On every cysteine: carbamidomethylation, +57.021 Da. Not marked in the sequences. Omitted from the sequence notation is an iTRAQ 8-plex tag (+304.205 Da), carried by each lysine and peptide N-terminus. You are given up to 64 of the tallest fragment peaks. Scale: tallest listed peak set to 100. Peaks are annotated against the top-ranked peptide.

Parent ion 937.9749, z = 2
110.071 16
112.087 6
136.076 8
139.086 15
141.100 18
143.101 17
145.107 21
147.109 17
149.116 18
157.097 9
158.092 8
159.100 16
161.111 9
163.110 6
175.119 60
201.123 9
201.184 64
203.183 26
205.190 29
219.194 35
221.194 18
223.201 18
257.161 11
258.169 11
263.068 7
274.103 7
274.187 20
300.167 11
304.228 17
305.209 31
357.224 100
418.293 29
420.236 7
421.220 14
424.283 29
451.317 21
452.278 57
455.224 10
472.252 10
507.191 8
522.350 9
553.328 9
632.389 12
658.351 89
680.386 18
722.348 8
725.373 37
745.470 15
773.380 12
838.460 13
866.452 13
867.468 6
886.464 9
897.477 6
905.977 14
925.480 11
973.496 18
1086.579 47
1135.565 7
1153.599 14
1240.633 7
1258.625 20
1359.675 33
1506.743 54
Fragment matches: imm. R-NH3 (112.087) | y1-NH3+ (158.092) | y1+ (175.119) | y2-NH3+ (257.161) | internal TGD (274.103) | y2+ (274.187) | whole tag (305.209) | y3-CH4SO+ (357.224) | y3+ (421.220) | a1+ (424.283) | b1+ (452.278) | y4-CH4SO+ (472.252) | b2+ (553.328) | y6-CH4SO+ (658.351) | y6+ (722.348) | b4+ (725.373) | y7-CH4SO+ (773.380) | b5+ (838.460) | y8-CH4SO+ (886.464) | p-CH4SO++ (905.977) | b6+ (925.480) | y9-CH4SO+ (973.496) | y10-CH4SO+ (1086.579) | b8+ (1153.599) | b9+ (1240.633) | y12-CH4SO+ (1258.625) | y13-CH4SO+ (1359.675)
Proposed peptide: FTGDLSLDSVDM[Oxidation]VR
Confidence: almost certain, 99%
Runners-up: none in contention
Mods: oxidation on M12
Theoretical neutral mass: 1873.9398 Da
Mass error: -2.4 ppm
Explained intensity: 52%
Species: Phaeodactylum tricornutum

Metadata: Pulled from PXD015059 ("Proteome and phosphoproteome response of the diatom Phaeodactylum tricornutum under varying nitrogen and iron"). In terms of species, the sample is from Phaeodactylum tricornutum. Digestion protease: trypsin. Instrument: LTQ Orbitrap Velos.